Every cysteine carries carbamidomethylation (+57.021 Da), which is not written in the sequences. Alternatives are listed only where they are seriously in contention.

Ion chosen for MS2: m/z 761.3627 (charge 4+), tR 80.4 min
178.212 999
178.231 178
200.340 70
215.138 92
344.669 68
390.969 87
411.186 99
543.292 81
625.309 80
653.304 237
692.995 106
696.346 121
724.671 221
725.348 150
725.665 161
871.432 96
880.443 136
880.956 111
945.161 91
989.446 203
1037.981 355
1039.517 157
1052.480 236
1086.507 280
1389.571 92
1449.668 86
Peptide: ELADITLDPPPNCSAGPK[+114.0429]GDNIYEWR - 0.90
Mods: a diglycine remnant of ubiquitin on K18; Molecular formula: C132H200N36O45S; Theoretical neutral mass: 3041.4189 Da; Precursor error: +0.9 ppm; Backbone bonds with an ion: 7 of 25; Measured neutral mass: 3041.422 Da
Labelled peaks: {"y_4": 653.304, "y_6": 880.443, "y_8": 1052.480, "y_10(2+)": 696.346, "y_16(2+)": 989.446, "y_17(2+)": 1037.981, "y_18(2+)": 1086.507, "y_18(3+)": 724.671, "b_8": 871.432, "b_4-18": 411.186, "b_6-18": 625.309, "a_2": 215.138}

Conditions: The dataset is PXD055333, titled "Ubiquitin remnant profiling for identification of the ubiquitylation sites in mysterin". Sample origin: Homo sapiens. Proteins were subjected to digestion with trypsin. MS/MS on Orbitrap Fusion Lumos, fragmentation by HCD.